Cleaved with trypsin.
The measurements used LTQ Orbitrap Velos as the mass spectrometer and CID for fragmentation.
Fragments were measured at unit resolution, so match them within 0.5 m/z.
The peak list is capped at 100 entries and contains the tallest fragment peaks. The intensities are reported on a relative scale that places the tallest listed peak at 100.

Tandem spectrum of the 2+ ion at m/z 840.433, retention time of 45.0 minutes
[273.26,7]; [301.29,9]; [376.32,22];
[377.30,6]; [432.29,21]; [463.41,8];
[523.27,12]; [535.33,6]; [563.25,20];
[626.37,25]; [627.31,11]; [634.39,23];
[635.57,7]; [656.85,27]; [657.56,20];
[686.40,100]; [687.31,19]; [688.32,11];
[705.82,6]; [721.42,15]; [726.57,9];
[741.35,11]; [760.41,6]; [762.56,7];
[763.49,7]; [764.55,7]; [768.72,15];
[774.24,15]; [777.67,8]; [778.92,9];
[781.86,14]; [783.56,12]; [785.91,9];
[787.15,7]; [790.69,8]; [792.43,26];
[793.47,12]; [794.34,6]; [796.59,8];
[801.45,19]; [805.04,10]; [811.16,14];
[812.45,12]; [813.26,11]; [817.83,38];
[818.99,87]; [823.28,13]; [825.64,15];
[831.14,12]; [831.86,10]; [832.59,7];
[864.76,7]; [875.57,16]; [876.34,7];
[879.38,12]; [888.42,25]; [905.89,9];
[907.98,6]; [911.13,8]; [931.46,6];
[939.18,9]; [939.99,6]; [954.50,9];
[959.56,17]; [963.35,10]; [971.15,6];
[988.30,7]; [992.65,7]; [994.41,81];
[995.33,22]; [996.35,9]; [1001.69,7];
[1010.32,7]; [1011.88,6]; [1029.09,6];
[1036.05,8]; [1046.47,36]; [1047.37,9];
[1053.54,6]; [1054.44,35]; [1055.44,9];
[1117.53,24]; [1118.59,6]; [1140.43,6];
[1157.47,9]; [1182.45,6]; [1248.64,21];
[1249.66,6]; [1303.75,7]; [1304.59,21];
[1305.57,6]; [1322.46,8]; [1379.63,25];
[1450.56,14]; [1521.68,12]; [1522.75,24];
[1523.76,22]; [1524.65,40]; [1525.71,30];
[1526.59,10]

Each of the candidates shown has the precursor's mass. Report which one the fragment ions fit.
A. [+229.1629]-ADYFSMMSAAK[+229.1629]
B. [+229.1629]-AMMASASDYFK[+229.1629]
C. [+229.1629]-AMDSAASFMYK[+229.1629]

Option B. Totals of matched b and y ions: 7 for A, 20 for B and 11 for C.

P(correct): 99%
Assigned peaks: a1+ at 273.26 | b1+ at 301.29 | y1+ at 376.32 | y1+ isotope at 377.30 | b2+ at 432.29 | y2+ at 523.27 | a3+ at 535.33 | b3+ at 563.25 | b4+ at 634.39 | b4+ isotope at 635.57 | y3+ at 686.40 | y3+ isotope at 687.31 | b5+ at 721.42 | b6+ at 792.43 | b6+ isotope at 793.47 | y4+ at 801.45 | b7+ at 879.38 | y5+ at 888.42 | y6+ at 959.56 | b8+ at 994.41 | b8+ isotope at 995.33 | y7+ at 1046.47 | y7+ isotope at 1047.37 | y8+ at 1117.53 | y8+ isotope at 1118.59 | b9+ at 1157.47 | y9+ at 1248.64 | y9+ isotope at 1249.66 | b10+ at 1304.59 | b10+ isotope at 1305.57 | y10+ at 1379.63